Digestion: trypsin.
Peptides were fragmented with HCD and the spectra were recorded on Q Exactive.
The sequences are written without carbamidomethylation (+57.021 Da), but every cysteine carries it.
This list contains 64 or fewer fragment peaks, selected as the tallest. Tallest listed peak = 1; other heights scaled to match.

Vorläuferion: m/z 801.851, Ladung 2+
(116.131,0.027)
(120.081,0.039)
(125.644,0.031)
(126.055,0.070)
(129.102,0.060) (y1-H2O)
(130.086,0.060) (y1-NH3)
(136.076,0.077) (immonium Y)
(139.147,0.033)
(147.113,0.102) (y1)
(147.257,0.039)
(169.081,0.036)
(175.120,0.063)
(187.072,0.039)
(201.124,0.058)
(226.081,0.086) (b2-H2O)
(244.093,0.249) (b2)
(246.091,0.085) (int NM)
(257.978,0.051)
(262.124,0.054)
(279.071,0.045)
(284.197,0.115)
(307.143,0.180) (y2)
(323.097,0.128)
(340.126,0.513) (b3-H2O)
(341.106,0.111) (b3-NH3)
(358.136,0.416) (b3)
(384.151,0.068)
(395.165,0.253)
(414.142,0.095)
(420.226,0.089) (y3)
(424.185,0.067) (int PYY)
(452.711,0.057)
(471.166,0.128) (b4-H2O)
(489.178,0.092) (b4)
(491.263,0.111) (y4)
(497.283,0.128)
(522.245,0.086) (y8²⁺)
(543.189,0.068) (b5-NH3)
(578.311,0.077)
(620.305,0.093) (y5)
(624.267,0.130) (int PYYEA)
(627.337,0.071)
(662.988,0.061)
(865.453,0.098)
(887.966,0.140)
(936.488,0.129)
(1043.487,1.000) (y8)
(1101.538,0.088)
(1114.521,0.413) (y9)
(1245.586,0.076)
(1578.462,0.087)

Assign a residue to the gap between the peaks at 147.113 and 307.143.
The gap is 160.030, which matches cysteine (C) with carbamidomethylation, residue mass 160.031.

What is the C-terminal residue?
Lysine, K.

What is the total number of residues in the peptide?
Peptide length = 13 residues.

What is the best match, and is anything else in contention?
ENNMAPYYEALCK
Conf.: 99%

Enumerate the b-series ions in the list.
b2, b3 and b4.

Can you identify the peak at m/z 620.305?
Assignment for m/z 620.305: y5, i.e. the last 5 residues (EALCK), charge 1+.